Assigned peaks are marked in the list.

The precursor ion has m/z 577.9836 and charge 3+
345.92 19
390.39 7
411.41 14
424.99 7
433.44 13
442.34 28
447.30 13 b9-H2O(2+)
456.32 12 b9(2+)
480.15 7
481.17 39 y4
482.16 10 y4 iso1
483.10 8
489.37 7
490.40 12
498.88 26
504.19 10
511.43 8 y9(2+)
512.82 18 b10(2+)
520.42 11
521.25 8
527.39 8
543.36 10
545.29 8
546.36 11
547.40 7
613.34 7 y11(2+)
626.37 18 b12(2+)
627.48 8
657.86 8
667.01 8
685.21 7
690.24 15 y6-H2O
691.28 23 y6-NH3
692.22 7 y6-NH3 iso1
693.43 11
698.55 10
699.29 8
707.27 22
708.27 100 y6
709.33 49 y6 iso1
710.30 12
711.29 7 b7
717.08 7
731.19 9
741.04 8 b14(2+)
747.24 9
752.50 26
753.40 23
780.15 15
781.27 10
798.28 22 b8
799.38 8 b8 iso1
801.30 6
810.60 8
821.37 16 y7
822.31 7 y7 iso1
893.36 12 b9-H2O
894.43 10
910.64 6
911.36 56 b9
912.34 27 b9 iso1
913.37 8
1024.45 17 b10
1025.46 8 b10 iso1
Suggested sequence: INAAHGFSLIQVDNTK[Label:2H(4)] (confident)
PTMs: a SILAC label on K16; Formula: C76H118[2H]4N22O24; Mass error: +2.1 ppm; Matched intensity: 53%; Protein's organism: Homo sapiens; Observed mass: 1730.929 Da

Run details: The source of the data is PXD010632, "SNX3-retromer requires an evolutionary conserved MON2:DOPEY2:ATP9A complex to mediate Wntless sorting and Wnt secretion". Sample source (organism): Homo sapiens. Peptides were generated by digestion with trypsin. Setup: LTQ Orbitrap Velos, CID. MS2 resolution: low (0.5 m/z tolerance).